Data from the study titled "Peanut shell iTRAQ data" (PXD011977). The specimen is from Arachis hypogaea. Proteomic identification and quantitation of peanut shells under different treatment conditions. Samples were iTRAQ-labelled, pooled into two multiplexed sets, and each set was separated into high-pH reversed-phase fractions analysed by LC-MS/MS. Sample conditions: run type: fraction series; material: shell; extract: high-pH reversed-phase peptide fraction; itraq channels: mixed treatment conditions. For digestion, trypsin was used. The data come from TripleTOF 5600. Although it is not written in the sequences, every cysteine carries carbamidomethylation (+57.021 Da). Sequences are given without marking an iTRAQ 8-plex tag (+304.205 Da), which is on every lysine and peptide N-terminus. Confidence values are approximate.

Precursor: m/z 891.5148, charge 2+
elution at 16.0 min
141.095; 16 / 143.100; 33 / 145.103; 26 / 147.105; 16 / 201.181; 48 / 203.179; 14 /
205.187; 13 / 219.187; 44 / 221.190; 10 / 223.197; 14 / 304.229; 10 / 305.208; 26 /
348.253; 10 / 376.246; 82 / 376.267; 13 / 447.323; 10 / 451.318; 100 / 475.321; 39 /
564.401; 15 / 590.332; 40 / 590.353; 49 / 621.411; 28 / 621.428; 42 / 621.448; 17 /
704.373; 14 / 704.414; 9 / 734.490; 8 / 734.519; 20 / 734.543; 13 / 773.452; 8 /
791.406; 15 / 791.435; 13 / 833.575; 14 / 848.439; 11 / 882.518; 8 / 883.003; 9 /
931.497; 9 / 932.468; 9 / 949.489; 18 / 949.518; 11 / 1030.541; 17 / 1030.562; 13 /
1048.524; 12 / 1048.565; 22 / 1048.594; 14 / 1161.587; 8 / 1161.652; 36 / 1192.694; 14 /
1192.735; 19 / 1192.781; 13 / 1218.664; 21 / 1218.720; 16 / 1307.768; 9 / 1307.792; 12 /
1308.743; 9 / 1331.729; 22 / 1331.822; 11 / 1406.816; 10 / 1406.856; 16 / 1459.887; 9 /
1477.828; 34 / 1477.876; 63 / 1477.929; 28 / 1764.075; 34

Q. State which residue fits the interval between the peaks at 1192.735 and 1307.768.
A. Observed 115.033, residue mass 115.027, matched to aspartate (D).

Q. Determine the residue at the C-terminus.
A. Lysine (K).

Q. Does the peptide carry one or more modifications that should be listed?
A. None.

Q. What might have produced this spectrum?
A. {"AVDNSGTVIGIK": "firm, 99%"}

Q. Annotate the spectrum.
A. y1 451.318, y2 564.401, y3 621.428, y4 734.519, y5 833.575, y9 1192.735, y10 1307.768, y11 1406.816, b1 376.246, b2 475.321, b3 590.353, b5 791.406, b6 848.439, b7 949.489, b8 1048.565, b9 1161.652, b10 1218.664, b11 1331.729, b7-H2O 931.497, b7-NH3 932.468, b8-H2O 1030.541, a1 348.253, a2 447.323, p-H2O^2+ 882.518, p-NH3^2+ 883.003

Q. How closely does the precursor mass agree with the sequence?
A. The calculated m/z equals 891.5327; accordingly, the error equals -20.1 ppm.

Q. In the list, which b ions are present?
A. b1, b2, b3, b5, b6, b7, b8, b9, b10 and b11.

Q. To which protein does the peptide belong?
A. Proteasome subunit alpha type (Ahy_A10g047187, A0A445B1X8), residues 30 to 41 (other genes whose proteins hold it: 2).